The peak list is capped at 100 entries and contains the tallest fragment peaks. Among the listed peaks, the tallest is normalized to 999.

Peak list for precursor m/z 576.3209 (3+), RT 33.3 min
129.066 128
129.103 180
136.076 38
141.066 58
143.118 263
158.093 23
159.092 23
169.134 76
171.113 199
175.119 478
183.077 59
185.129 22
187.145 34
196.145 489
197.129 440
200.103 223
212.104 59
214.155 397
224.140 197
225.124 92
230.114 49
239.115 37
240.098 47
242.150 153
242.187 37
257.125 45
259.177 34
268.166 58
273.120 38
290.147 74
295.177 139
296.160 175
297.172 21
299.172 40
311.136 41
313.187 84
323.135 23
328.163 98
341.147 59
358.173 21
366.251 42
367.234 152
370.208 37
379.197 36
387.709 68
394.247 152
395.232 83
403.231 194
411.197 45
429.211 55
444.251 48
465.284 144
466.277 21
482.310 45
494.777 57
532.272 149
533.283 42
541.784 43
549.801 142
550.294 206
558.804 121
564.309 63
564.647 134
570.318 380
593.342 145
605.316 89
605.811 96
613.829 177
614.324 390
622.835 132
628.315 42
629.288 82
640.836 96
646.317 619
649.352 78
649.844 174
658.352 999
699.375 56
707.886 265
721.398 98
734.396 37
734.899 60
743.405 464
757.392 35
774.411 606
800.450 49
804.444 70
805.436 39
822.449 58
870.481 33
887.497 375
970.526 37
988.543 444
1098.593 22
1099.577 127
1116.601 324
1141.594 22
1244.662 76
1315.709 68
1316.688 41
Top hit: QLAVAQQTLKNELDR
P(correct): 0.99
Other possibilities: none close
PTMs: none
Formula: C73H127N23O25
Mass error: +2.0 ppm
Explained intensity: 78%
Backbone bonds with an ion: 13 of 14
Protein: Filensin (BFSP1, Q12934)
Protein's organism: Homo sapiens
Measured neutral mass: 1725.941 Da
Ions assigned: 143.118 [int. AV-CO], 158.093 [y1-NH3], 171.113 [int. AV], 175.119 [y1], 185.129 [int. LA], 200.103 [int. AQ], 212.104 [int. QT-H2O], 214.155 [a2], 224.140 [b2-H2O], 225.124 [b2-NH3], 230.114 [int. QT], 242.150 [b2], 242.187 [int. LK], 257.125 [int. QQ], 273.120 [y2-NH3], 290.147 [y2], 295.177 [b3-H2O], 296.160 [b3-NH3], 299.172 [int. VAQ], 313.187 [b3], 328.163 [int. AQQ], 358.173 [int. QQT], 370.208 [int. AVAQ], 379.197 [y6-NH3++], 387.709 [y6++], 394.247 [b4-H2O], 395.232 [b4-NH3], 403.231 [y3], 429.211 [int. AQQT], 444.251 [y7++], 465.284 [b5-H2O], 494.777 [y8++], 532.272 [y4], 549.801 [y9-H2O++], 550.294 [y9-NH3++], 558.804 [y9++], 570.318 [prec-H2O+++], 593.342 [b6-H2O], 613.829 [y10-H2O++], 614.324 [y10-NH3++], 622.835 [y10++], 629.288 [y5-NH3], 646.317 [y5], 649.352 [y11-H2O++], 649.844 [y11-NH3++], 658.352 [y11++], 699.375 [y12-NH3++], 707.886 [y12++], 721.398 [b7-H2O], 734.396 [y13-H2O++], 734.899 [y13-NH3++], 743.405 [y13++], 757.392 [y6-NH3], 774.411 [y6], 822.449 [b8-H2O], 887.497 [y7], 970.526 [y8-H2O], 988.543 [y8], 1098.593 [y9-H2O], 1099.577 [y9-NH3], 1116.601 [y9], 1244.662 [y10], 1315.709 [y11]

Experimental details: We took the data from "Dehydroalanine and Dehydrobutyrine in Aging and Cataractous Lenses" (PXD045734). Origin (species): Homo sapiens. Conditions of this sample: material: lens fiber cells; extract: urea-insoluble fraction. Protein digestion was performed with trypsin. The mass spectrometer used was Q Exactive, with HCD as the fragmentation method.